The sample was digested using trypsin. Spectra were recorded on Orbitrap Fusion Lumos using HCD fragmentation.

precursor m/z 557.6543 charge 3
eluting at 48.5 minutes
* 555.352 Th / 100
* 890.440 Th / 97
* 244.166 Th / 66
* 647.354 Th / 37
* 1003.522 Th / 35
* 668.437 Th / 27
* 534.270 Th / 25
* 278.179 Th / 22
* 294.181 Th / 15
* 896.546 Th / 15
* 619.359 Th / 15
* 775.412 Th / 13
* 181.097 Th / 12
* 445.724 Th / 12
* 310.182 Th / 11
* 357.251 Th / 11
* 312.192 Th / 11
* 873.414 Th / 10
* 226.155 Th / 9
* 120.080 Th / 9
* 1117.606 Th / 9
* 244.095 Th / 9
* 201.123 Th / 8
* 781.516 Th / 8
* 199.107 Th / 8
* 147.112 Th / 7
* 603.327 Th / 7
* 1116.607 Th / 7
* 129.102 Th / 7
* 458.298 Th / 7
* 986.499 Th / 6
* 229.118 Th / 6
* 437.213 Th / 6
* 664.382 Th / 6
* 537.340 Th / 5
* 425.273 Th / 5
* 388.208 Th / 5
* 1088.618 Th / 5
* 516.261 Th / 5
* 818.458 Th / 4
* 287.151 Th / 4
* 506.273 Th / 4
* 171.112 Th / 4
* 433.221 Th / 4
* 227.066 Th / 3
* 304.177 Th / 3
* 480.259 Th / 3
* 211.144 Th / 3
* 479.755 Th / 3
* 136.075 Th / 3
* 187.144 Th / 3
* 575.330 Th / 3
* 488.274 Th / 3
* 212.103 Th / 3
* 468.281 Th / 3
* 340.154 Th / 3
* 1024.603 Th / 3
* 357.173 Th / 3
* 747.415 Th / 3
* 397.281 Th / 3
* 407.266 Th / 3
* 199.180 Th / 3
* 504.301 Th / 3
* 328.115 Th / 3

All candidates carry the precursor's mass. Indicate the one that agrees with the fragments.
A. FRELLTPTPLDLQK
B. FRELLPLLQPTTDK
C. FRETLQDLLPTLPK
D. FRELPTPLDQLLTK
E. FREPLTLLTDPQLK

C, FRETLQDLLPTLPK.

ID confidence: 99%
Peaks accounted for:
y(1) 147.11
y(2) 244.17
y(3) 357.25
y(4) 458.30
y(5) 555.35
y(5)^2+ 278.18
y(6) 668.44
y(7) 781.52
y(8) 896.55
y(9) 1024.60
b(2) 304.18
b(3) 433.22
b(4) 534.27
b(5) 647.35
b(6) 775.41
b(6)^2+ 388.21
b(7) 890.44
b(7)^2+ 445.72
b(8) 1003.52
b(9) 1116.61
y(1)-H2O 129.10
y(2)-H2O 226.16
y(5)-H2O 537.34
b(2)-NH3 287.15
b(4)-H2O 516.26
b(7)-NH3 873.41
b(7)-NH3^2+ 437.21
b(8)-NH3 986.50
a(4) 506.27
a(5) 619.36
a(6) 747.42
a(9) 1088.62
int(PT-CO) 171.11
int(PT-H2O) 181.10
int(PT) 199.11
int(DL-CO) 201.12
int(LP) 211.14
int(DL) 229.12
int(QD) 244.10
int(LPT-H2O) 294.18
int(LPT) 312.19
int(LLPT) 425.27
immonium F 120.08
b(9) isotope 1117.61